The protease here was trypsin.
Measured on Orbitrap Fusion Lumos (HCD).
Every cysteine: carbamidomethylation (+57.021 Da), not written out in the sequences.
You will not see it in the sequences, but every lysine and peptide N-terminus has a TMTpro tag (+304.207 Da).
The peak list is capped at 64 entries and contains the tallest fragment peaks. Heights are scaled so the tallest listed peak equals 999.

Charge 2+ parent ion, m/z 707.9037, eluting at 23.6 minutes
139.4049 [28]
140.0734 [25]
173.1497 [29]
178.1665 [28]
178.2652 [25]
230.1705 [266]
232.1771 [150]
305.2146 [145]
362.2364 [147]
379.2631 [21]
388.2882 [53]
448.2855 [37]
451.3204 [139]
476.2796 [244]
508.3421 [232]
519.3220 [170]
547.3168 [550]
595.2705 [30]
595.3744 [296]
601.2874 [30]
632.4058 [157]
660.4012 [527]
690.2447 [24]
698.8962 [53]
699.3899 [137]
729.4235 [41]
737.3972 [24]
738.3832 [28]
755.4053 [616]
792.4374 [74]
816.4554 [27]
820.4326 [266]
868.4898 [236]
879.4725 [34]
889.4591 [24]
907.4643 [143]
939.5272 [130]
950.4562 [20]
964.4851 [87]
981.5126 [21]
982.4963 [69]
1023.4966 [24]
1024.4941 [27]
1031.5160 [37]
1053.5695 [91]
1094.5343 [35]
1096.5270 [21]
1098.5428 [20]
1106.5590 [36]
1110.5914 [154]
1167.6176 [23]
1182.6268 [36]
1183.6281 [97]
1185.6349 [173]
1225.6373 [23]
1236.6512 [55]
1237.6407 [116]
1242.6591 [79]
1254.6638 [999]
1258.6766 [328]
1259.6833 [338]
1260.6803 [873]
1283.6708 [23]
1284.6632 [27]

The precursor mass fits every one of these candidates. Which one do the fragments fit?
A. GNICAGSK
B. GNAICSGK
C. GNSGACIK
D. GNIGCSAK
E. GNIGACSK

The answer is GNAICSGK, option B.

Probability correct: 99%
Fragment ions: y1 = 451.3204, y2 = 508.3421, y3 = 595.3744, y4 = 755.4053, y5 = 868.4898, y6 = 939.5272, y7 = 1053.5695, b1 = 362.2364, b2 = 476.2796, b3 = 547.3168, b4 = 660.4012, b5 = 820.4326, b6 = 907.4643, b7 = 964.4851, y4-H2O = 737.3972, y4-NH3 = 738.3832, b6-H2O = 889.4591, a2 = 448.2855, a3 = 519.3220, a4 = 632.4058, a5 = 792.4374, a6 = 879.4725, precursor-H2O++ = 698.8962, precursor-NH3++ = 699.3899, whole tag = 305.2146